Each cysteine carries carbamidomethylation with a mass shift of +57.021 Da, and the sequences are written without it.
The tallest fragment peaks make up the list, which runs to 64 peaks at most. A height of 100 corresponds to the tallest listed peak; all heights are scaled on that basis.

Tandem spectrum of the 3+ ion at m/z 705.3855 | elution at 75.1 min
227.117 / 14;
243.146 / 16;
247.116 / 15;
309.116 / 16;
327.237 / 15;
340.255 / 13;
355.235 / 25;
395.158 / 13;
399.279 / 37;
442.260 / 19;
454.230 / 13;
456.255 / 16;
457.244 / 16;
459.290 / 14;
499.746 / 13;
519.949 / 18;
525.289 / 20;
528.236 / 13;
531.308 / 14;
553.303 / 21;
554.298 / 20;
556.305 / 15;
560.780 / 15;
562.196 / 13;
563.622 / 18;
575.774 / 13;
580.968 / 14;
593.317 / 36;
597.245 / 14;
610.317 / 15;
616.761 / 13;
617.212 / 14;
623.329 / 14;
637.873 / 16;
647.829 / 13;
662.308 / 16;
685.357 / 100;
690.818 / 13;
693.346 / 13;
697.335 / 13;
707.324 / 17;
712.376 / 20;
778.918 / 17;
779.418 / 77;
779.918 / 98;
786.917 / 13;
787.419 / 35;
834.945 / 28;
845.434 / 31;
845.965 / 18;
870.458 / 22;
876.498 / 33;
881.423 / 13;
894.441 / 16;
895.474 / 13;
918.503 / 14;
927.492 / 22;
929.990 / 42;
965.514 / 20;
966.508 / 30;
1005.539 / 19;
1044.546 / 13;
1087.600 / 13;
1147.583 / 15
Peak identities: y4 (456.255), y5 (593.317), y8 (876.498), y9 (1005.539), y14²⁺ (779.418), y17²⁺ (929.990), y18²⁺ (965.514), y10-NH3 (1087.600), y14²⁺ M+1 (779.918)
Best match: ALAGLMPEVQVEGLLHPSPR
Assignment confidence: fairly high
Modifications: none
Monoisotopic mass: 2113.1354 Da
Intensity explained: 26%
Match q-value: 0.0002
Neutral mass: 2113.135 Da
Order not fixed by the main ion series: A1-L2, G4-M6, P7-V11, G13-L15, P17-R20

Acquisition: Source species: Homo sapiens. The sample: material: esophagogastric junction tissue. Digested with trypsin. Instrument: autoflex.